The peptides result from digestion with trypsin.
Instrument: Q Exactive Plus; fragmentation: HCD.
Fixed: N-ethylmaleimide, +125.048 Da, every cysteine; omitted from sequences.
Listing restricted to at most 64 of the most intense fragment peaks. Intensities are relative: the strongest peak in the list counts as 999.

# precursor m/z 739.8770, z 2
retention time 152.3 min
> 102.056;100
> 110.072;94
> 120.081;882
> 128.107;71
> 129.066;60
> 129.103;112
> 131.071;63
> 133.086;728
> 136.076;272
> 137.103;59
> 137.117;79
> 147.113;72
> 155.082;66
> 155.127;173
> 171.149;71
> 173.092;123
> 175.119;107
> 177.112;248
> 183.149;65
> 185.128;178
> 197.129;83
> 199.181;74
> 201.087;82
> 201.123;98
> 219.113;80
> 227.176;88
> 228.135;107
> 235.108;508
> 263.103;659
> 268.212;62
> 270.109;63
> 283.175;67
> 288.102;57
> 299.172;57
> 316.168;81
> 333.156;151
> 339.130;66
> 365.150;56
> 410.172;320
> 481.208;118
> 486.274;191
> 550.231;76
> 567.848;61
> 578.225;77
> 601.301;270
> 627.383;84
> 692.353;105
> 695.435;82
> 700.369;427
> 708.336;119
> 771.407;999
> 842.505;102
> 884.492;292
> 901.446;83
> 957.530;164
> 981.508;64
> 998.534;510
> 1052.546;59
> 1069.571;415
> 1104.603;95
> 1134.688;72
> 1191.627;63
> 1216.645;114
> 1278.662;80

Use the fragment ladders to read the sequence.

The precursor ion (m/z 739.8770, charge 2+) has a neutral mass of 1477.739 Da.

Starting from water plus a proton (19.018), the y series reads from the C-terminus:
y1 185.128: +166.110 = R(+10.01)
y2 316.168: +131.040 = M
y4 486.274: +170.106 = a gap that fits A + V, or G + L/I (order open)
y5 601.301: +115.027 = D
y6 700.369: +99.068 = V
y7 771.407: +71.038 = A
y8 884.492: +113.085 = L/I
y9 998.534: +114.042 = N
y10 1069.571: +71.037 = A
y11 1216.645: +147.074 = F
Remainder from the last y ion to MH+: 262.10 = a gap that fits D + F (order open)

The b ladder begins at 1.007 (a proton) and is read from the N-terminus:
b2 263.103: +262.096 = a gap that fits D + F, or M + M (order open)
b3 410.172: +147.069 = F
b4 481.208: +71.036 = A
b6 708.336: +227.128 = a gap that fits A + R, or L/I + N, or Q + V (order open)

Partial sequence: [262.096]FANLAVD[170.106]MR[Label:13C(6)15N(4)]. Leu and Ile weigh the same, so both are written L.

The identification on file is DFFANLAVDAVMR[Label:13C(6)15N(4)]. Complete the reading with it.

DF accounts for the 262.096 gap (calc. 262.095).
AV accounts for the 170.106 gap (calc. 170.106).
Its calculated mass is 1477.726 Da, and the precursor gives 1477.739.

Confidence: 0.90
Marked peaks:
immonium F	120.081
y1	185.128
internal FA	219.113
internal NL	228.135
a2	235.108
b2	263.103
internal ANL	299.172
y2	316.168
internal FAN	333.156
b3	410.172
b4	481.208
y4	486.274
b5-NH3	578.225
y5	601.301
y6	700.369
b6	708.336
y7	771.407
y8	884.492
y9-NH3	981.508
y9	998.534
y10-NH3	1052.546
y10	1069.571
y11	1216.645